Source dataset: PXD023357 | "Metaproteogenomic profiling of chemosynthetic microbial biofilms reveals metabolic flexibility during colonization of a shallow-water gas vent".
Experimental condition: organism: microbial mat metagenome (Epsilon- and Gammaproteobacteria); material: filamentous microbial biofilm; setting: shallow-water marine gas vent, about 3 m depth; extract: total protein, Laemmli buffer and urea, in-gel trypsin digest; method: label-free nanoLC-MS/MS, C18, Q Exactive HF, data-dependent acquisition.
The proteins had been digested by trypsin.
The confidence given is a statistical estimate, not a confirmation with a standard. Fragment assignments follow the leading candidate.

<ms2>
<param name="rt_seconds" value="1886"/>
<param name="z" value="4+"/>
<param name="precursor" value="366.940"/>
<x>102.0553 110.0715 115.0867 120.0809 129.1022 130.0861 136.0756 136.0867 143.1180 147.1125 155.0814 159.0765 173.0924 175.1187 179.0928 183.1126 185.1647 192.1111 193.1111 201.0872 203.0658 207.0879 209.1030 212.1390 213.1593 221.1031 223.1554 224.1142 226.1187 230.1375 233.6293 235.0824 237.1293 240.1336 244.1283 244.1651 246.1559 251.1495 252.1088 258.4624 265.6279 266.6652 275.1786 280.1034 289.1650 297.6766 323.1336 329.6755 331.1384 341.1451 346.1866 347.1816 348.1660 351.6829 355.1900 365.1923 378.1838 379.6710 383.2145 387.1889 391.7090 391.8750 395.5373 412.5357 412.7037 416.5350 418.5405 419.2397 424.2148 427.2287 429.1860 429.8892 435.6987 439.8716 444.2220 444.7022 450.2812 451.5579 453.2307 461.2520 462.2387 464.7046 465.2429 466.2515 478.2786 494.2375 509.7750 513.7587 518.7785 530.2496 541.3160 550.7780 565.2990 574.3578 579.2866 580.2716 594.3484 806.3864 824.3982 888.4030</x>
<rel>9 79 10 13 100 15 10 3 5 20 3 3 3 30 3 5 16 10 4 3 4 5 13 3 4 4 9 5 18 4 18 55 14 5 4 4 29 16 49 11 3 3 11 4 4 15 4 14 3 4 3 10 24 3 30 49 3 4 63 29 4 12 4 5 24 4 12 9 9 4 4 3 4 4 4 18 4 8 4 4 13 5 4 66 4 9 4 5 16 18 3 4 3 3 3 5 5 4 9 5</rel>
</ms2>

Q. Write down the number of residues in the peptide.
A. 12 residues in total.

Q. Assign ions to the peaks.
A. 175.1187 -> y1 | 246.1559 -> y2 | 383.2145 -> y3 | 192.1111 -> y3²⁺ | 530.2496 -> y4 | 265.6279 -> y4²⁺ | 329.6755 -> y5²⁺ | 387.1889 -> y6²⁺ | 258.4624 -> y6³⁺ | 888.4030 -> y7 | 444.7022 -> y7²⁺ | 494.2375 -> y8²⁺ | 550.7780 -> y9²⁺ | 365.1923 -> b3 | 478.2786 -> b4 | 466.2515 -> y4-CH4SO | 233.6293 -> y4-CH4SO²⁺ | 594.3484 -> y5-CH4SO | 297.6766 -> y5-CH4SO²⁺ | 355.1900 -> y6-CH4SO²⁺ | 378.1838 -> y6-H2O²⁺ | 824.3982 -> y7-CH4SO | 412.7037 -> y7-CH4SO²⁺ | 435.6987 -> y7-H2O²⁺ | 462.2387 -> y8-CH4SO²⁺ | 518.7785 -> y9-CH4SO²⁺ | 347.1816 -> b3-H2O | 348.1660 -> b3-NH3 | 461.2520 -> b4-NH3 | 450.2812 -> a4 | 465.2429 -> int(HLVD) | 110.0715 -> imm H

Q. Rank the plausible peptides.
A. LNHLVDDKM(+15.99)HAR, probability 99%

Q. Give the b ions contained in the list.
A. b3 and b4.

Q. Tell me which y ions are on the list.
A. y1, y2, y3, y4, y5, y6, y7, y8 and y9.

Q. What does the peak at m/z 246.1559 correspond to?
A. The ion at m/z 246.1559 is y2, corresponding to the last 2 residues (AR), charge 1+.

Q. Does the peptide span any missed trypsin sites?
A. It contains 1, located after K8.